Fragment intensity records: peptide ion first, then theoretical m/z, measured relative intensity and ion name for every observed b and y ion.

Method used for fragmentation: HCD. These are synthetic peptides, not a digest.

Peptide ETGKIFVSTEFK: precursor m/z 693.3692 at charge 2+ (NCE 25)
```text
147.113 : 18 <y1+>,
231.098 : 6 <b2+>,
294.181 : 58 <y2+>,
416.214 : 16 <b4+>,
423.224 : 5 <y3+>,
524.271 : 8 <y4+>,
529.298 : 33 <b5+>,
546.782 : 3 <b10++>,
549.813 : 10 <y9++>,
578.324 : 36 <y10++>,
611.304 : 40 <y5+>,
628.848 : 38 <y11++>,
676.366 : 14 <b6+>,
710.372 : 31 <y6+>,
775.435 : 10 <b7+>,
857.440 : 100 <y7+>,
862.467 : 5 <b8+>,
963.515 : 3 <b9+>,
970.524 : 82 <y8+>,
1092.557 : 19 <b10+>,
1098.619 : 3 <y9+>,
1155.641 : 14 <y10+>,
1239.626 : 6 <b11+>
```

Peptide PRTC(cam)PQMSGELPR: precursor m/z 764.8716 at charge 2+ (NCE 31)
```text
175.119 : 48 <y1+>,
254.161 : 40 <b2+>,
272.172 : 54 <y2+>,
385.256 : 77 <y3+>,
515.240 : 15 <b4+>,
572.747 : 17 <b10++>,
629.289 : 15 <b11++>,
658.352 : 23 <y6+>,
716.345 : 13 <y12++>,
1014.504 : 81 <y9+>,
1144.487 : 100 <b10+>,
1174.534 : 17 <y10+>,
1257.571 : 58 <b11+>,
1275.582 : 69 <y11+>
```

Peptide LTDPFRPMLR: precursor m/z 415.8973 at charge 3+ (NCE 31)
```text
175.119 : 6 <y1+>,
215.139 : 2 <b2+>,
410.237 : 2 <y6++>,
458.763 : 100 <y7++>,
516.276 : 14 <y8++>,
566.800 : 22 <y9++>
```

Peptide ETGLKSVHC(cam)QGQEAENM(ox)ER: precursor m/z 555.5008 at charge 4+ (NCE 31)
```text
175.119 : 16 <y1+>,
231.098 : 4 <b2+>,
283.124 : 11 <y4++>,
288.119 : 6 <b3+>,
304.162 : 19 <y2+>,
347.645 : 4 <y5++>,
401.203 : 3 <b4+>,
451.197 : 27 <y3+>,
506.748 : 9 <b9++>,
565.240 : 100 <y4+>,
570.777 : 11 <b10++>,
599.288 : 44 <b11++>,
663.317 : 81 <b12++>,
694.282 : 80 <y5+>,
715.398 : 3 <b7+>,
727.838 : 99 <b13++>,
763.357 : 23 <b14++>,
765.320 : 22 <y6+>,
827.878 : 4 <b15++>,
852.457 : 10 <b8+>,
894.362 : 8 <y7+>,
1012.488 : 5 <b9+>,
1140.547 : 4 <b10+>
```

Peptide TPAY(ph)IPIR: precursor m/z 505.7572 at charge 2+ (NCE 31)
```text
175.119 : 8 <y1+>,
199.108 : 7 <b2+>,
270.145 : 3 <b3+>,
385.256 : 16 <y3+>,
406.707 : 2 <y6++>,
455.233 : 100 <y7++>,
498.340 : 9 <y4+>,
513.174 : 5 <b4+>,
626.259 : 2 <b5+>,
741.370 : 20 <y5+>,
812.407 : 42 <y6+>,
909.459 : 8 <y7+>
```

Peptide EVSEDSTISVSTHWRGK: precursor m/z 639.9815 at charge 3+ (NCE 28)
```text
147.113 : 1 <y1+>,
229.118 : 11 <b2+>,
360.235 : 2 <y3+>,
436.230 : 4 <y7++>,
485.764 : 2 <y8++>,
529.281 : 18 <y9++>,
546.315 : 5 <y4+>,
585.823 : 12 <y10++>,
636.346 : 13 <y11++>,
679.862 : 35 <y12++>,
683.374 : 3 <y5+>,
737.376 : 67 <y13++>,
784.421 : 4 <y6+>,
801.897 : 22 <y14++>,
845.413 : 100 <y15++>,
871.453 : 11 <y7+>,
894.947 : 2 <y16++>,
970.522 : 3 <y8+>,
1057.554 : 12 <y9+>,
1170.638 : 2 <y10+>
```

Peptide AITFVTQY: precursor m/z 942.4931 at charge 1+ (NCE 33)
```text
182.081 : 3 <y1+>,
185.128 : 35 <b2+>,
286.176 : 100 <b3+>,
310.140 : 19 <y2+>,
411.187 : 22 <y3+>,
433.245 : 40 <b4+>,
510.256 : 3 <y4+>,
532.313 : 21 <b5+>,
633.361 : 12 <b6+>,
761.419 : 2 <b7+>
```

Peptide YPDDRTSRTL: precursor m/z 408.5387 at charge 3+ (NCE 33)
```text
132.102 : 5 <y1+>,
233.150 : 4 <y2+>,
367.219 : 24 <y6++>,
424.733 : 73 <y7++>,
476.283 : 5 <y4+>,
482.246 : 40 <y8++>,
530.773 : 100 <y9++>,
577.330 : 8 <y5+>
```

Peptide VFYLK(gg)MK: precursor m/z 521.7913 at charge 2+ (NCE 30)
```text
147.113 : 25 <y1+>,
247.144 : 30 <b2+>,
278.153 : 6 <y2+>,
398.723 : 3 <y5++>,
410.207 : 9 <b3+>,
472.257 : 4 <y6++>,
520.291 : 29 <y3+>,
523.292 : 4 <b4+>,
633.375 : 28 <y4+>,
796.439 : 100 <y5+>,
943.507 : 25 <y6+>
```

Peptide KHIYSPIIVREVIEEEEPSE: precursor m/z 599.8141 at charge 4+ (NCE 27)
```text
148.060 : 73 <y1+>,
235.092 : 25 <y2+>,
266.161 : 6 <b2+>,
315.174 : 5 <b5++>,
332.145 : 100 <y3+>,
363.700 : 14 <b6++>,
379.245 : 6 <b3+>,
420.242 : 10 <b7++>,
476.784 : 5 <b8++>,
479.286 : 7 <b12+++>,
542.309 : 4 <b4+>,
559.994 : 6 <b14+++>,
603.009 : 4 <b15+++>,
629.341 : 9 <b5+>,
668.890 : 7 <b11++>,
689.037 : 4 <b17+++>,
718.425 : 37 <b12++>,
726.393 : 3 <b6+>,
750.399 : 4 <b19+++>,
774.967 : 60 <b13++>,
839.477 : 68 <b7+>,
904.009 : 62 <b15++>,
952.561 : 3 <b8+>,
968.531 : 64 <b16++>,
1033.052 : 31 <b17++>
```